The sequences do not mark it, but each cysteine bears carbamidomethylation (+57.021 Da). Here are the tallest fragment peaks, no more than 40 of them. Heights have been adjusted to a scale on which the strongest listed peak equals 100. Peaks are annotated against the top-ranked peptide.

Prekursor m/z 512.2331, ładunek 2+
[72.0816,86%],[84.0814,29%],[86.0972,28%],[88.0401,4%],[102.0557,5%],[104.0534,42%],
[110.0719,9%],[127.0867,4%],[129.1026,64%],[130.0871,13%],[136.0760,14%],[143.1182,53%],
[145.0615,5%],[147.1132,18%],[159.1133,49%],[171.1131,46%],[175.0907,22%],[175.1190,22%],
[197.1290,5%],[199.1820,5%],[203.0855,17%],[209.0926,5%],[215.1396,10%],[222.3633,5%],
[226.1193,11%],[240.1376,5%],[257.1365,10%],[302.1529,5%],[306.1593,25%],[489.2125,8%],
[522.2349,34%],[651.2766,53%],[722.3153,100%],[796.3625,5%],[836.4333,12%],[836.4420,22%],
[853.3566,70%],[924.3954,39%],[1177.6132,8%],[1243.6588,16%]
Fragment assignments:
72.08	imm V
102.06	imm E
104.05	imm M
143.12	a2
171.11	b2
175.09	internal AM-CO
175.12	y1
203.09	internal AM
302.15	b3
306.16	y2
522.23	y4
651.28	y5
722.32	y6
853.36	y7
924.40	y8
Peptide matches:
- VAMAESEMR [secure, 99%]
Mods: none
Formula: C40H70N12O15S2
Matched intensity: 63%
Backbone bonds with an ion: 7 of 8
Order not fixed by the main ion series: S6-E7

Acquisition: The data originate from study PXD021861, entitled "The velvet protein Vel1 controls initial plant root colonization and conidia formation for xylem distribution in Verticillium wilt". The sample was prepared from Verticillium dahliae JR2. The sample: strain: JR2; material: mycelium; medium: potato dextrose medium; time: 72 h growth; extract: GFP-Trap affinity pull-down. Proteins were subjected to digestion with trypsin. Acquired on Q Exactive HF. The peak lists were processed by MaxQuant, which moves fragments of known charge to their 1+ m/z.